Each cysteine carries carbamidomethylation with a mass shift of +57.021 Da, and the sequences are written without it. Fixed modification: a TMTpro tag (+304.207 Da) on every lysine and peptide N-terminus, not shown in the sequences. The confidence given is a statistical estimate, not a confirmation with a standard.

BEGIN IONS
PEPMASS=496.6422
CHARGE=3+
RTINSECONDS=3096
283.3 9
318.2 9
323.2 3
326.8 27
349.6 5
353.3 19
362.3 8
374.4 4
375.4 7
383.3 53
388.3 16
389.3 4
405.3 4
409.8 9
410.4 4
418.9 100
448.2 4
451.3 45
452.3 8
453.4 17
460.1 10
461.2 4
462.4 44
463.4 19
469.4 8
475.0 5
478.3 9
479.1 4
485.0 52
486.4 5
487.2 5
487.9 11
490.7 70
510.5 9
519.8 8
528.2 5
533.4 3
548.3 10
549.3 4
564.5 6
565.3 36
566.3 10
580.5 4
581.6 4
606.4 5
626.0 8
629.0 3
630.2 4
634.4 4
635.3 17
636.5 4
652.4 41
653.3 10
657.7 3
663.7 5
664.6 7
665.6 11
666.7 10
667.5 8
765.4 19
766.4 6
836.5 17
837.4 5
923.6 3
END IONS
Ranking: {"ANYISALK": "80%", "FVTISGQK": "10%"}
Precursor neutral mass: 1486.905 Da
Matched peaks (top candidate):
mz,ion
451.3,y1
452.3,y1+i
462.4,a2
490.7,prec-H2O³⁺
510.5,b7-H2O²⁺
519.8,b7²⁺
564.5,y2
635.3,y3 or b3-H2O

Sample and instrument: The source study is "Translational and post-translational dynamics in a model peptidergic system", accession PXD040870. Biological source: Rattus norvegicus. Recorded for this sample: strain: Sprague Dawley; material: supraoptic nucleus (neuronal cell bodies); group: treatments mixed within TMT plex: control and 48 h water deprivation; fraction: 12. The enzyme used for digestion was trypsin. Run on Orbitrap Fusion Lumos, fragmented with CID. The fragment scans are low resolution (about ±0.5 m/z).